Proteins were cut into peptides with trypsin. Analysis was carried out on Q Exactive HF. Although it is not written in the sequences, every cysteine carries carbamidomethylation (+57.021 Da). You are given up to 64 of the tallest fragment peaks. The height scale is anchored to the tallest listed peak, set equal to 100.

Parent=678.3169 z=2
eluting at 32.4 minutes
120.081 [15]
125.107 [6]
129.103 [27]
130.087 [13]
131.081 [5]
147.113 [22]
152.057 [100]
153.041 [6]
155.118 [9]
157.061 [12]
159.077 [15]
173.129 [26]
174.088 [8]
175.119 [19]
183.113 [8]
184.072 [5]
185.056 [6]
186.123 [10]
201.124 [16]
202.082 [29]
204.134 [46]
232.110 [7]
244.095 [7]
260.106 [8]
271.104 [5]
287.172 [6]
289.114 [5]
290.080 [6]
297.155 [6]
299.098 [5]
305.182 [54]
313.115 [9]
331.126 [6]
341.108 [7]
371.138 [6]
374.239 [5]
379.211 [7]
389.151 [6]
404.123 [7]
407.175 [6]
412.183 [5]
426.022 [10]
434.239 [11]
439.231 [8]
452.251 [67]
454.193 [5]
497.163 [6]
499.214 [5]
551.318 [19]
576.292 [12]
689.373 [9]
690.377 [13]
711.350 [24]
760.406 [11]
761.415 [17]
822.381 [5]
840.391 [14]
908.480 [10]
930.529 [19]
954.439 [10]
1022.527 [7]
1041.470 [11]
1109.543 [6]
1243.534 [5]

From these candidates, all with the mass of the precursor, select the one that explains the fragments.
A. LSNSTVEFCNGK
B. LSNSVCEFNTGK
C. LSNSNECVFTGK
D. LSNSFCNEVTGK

Answer: C
b and y ions matched to peaks: 5 for A, 6 for B, 10 for C and 6 for D.

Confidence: 99%
What each peak is:
147.113	y1 +K
204.134	y2 +G
305.182	y3 +T
452.251	y4 +F
551.318	y5 +V
711.350	y6 +C
840.391	y7 +E
954.439	y8 +N
1041.470	y9 +S
201.124	b2 +LS
129.103	y1-H2O
130.087	y1-NH3
186.123	y2-H2O
434.239	y4-H2O
822.381	y7-H2O
412.183	y7-NH3^2+
183.113	b2-H2O
297.155	b3-H2O
499.214	b5-NH3
173.129	a2
287.172	a3
131.081	internal TG-CO
159.077	internal TG
174.088	internal SN-CO
184.072	internal SN-H2O
202.082	internal SN
232.110	internal CV-CO
244.095	internal NE
260.106	internal CV
271.104	internal SNS-H2O
289.114	internal SNS
290.080	internal EC
313.115	internal SNE-H2O
331.126	internal SNE
371.138	internal ECV-H2O
389.151	internal ECV
404.123	internal NEC
407.175	internal CVF
120.081	immonium F